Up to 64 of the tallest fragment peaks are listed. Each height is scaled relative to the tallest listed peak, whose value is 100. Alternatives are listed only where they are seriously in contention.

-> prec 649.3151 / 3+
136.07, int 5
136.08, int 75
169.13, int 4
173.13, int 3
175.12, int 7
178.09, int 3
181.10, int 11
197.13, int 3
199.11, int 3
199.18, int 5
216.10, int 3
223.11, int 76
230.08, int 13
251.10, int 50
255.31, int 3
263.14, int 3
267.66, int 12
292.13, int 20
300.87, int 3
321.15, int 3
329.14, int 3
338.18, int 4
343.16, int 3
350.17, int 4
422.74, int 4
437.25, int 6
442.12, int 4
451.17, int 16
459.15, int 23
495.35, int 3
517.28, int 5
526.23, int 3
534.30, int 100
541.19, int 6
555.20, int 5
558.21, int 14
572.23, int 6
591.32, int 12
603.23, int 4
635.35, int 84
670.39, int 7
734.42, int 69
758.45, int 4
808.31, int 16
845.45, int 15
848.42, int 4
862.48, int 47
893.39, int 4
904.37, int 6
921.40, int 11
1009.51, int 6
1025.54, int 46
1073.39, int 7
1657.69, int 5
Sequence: SYVN(deam)NNDIYQVTPVYR
Certainty: 35%
Next best: SYVNN(deam)NDIYQVTPVYR, probability 35%; SYVNNN(deam)DIYQVTPVYR, probability 30%
Positional isomers that this scan does not fully resolve.
Protein's organism: Homo sapiens
Labelled peaks (top candidate): 136.08: immonium Y, 169.13: internal-PV-CO, 175.12: y1, 181.10: internal-TP-H2O, 197.13: internal-PV, 199.11: internal-TP, 223.11: a2, 230.08: internal-N(deam)N, 251.10: b2, 263.14: internal-YV, 267.66: y4(2+), 292.13: internal-YQ, 321.15: y2-NH3, 338.18: y2, 343.16: internal-NDI, 350.17: b3, 422.74: y7-H2O(2+), 437.25: y3, 459.15: internal-N(deam)NND, 517.28: y4-NH3, 534.30: y4, 635.35: y5, 734.42: y6, 808.31: b7, 845.45: y7-NH3, 848.42: y14(2+), 862.48: y7, 904.37: b8-NH3, 921.40: b8, 1025.54: y8

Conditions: Sampled organism(s): Homo sapiens. Conditions of this sample: strain: OVCAR433; material: exosomes from cell culture; health: epithelial ovarian cancer; method: Q Exactive LC-MS/MS. Fragmentation was done with HCD.